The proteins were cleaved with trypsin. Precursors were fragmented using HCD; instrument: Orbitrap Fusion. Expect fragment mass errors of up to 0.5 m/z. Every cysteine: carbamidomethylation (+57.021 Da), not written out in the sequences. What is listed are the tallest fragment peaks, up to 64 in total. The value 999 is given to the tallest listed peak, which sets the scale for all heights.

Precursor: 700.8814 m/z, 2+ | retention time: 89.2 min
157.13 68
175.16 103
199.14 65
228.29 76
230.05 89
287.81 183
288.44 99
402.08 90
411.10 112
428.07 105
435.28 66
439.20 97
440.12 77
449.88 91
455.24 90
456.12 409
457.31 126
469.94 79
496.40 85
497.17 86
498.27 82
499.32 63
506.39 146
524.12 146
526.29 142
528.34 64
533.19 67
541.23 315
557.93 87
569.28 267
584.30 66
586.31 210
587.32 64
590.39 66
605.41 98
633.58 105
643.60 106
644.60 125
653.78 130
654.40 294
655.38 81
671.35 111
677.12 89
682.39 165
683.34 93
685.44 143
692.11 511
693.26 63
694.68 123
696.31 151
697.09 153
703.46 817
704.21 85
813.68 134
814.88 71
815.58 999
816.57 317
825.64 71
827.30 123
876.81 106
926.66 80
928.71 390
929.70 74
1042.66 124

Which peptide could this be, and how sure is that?
AGDDNLLPVAFLR
Probability correct: 99%

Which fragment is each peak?
175.16 y1+; 435.28 y3+; 506.39 y4+; 605.41 y5+; 815.58 y7+; 928.71 y8+; 1042.66 y9+; 586.31 b6+; 157.13 y1-H2O+; 685.44 y6-NH3+; 455.24 b5-H2O+; 456.12 b5-NH3+; 569.28 b6-NH3+; 682.39 b7-NH3+; 671.35 a7+; 692.11 precursor-H2O++; 457.31 b5-NH3+ iso1; 683.34 b7-NH3+ iso1; 816.57 y7+ iso1; 929.70 y8+ iso1

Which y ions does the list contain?
y1, y3, y4, y5, y7, y8 and y9.

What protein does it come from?
Putative regulator for granule-associated proteins (phaR, Q9APJ1), residues 80 to 92.